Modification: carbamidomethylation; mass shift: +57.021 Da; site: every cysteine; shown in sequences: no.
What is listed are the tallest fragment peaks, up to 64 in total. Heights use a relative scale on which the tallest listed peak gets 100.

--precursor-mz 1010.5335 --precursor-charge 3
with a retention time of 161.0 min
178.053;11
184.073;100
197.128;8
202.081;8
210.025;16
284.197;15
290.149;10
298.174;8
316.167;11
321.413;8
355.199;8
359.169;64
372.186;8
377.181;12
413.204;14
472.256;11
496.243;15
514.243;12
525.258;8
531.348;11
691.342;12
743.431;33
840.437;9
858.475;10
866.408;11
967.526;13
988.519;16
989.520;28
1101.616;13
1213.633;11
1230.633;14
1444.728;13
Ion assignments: 184.073 internal NS-H2O, 197.128 internal VP, 202.081 internal NS, 290.149 b2, 298.174 internal PVT, 359.169 b3-H2O, 372.186 internal LNSG, 377.181 b3, 413.204 internal PVTD, 472.256 b4-H2O, 531.348 y5, 691.342 b6, 743.431 y7, 840.437 y8-NH3, 988.519 y9, 1213.633 y23 2+, 1230.633 y11
Candidate sequences:
1. (+43.01)-VFSLNSGLVPVTDTINVEIMNPDGITLK 40%

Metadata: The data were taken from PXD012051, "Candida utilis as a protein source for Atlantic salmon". The analysed material came from Salmo salar. The digesting enzyme was trypsin. Which instrument? Q Exactive.